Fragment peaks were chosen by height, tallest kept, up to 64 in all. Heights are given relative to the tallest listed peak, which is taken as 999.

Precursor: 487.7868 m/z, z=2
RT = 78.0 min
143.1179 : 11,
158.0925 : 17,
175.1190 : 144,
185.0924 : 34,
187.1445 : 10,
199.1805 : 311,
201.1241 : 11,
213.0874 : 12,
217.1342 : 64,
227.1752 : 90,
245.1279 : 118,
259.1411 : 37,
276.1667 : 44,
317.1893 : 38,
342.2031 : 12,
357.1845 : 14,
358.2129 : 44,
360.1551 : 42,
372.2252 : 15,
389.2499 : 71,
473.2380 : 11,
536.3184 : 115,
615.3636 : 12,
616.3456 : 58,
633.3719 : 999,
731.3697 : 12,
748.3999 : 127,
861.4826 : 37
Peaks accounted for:
m/z 175.1190: y(1)
m/z 276.1667: y(2)
m/z 389.2499: y(3)
m/z 536.3184: y(4)
m/z 633.3719: y(5)
m/z 317.1893: y(5)(2+)
m/z 748.3999: y(6)
m/z 861.4826: y(7)
m/z 227.1752: b(2)
m/z 342.2031: b(3)
m/z 158.0925: y(1)-NH3
m/z 259.1411: y(2)-NH3
m/z 372.2252: y(3)-NH3
m/z 615.3636: y(5)-H2O
m/z 616.3456: y(5)-NH3
m/z 731.3697: y(6)-NH3
m/z 199.1805: a(2)
m/z 185.0924: internal-DP-CO
m/z 213.0874: internal-DP
m/z 217.1342: internal-PF-CO
m/z 245.1279: internal-PF
m/z 358.2129: internal-PFI
m/z 360.1551: internal-DPF
m/z 473.2380: internal-LDPF
Putative IDs:
1. ILDPFITR (99%)
Mods: none; Precursor mass error: -0.6 ppm; Intensity explained: 98%; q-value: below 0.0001; Observed mass: 973.559 Da

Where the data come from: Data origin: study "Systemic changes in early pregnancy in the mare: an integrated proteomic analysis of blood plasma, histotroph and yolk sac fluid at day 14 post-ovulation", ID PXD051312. Species of origin: Equus caballus. Plasma lysed in Na2CO3 with inhibitors, sonicated, urea/thiourea denatured, reduced (DTT), alkylated (iodoacetamide), Lys-C/trypsin digested, lipids precipitated with formic acid, desalted; processed in batches of 12; LC-MS/MS on Orbitrap (Exactive Plus / Exploris 480). The digest was prepared with trypsin. Tandem mass spectra were obtained by HCD.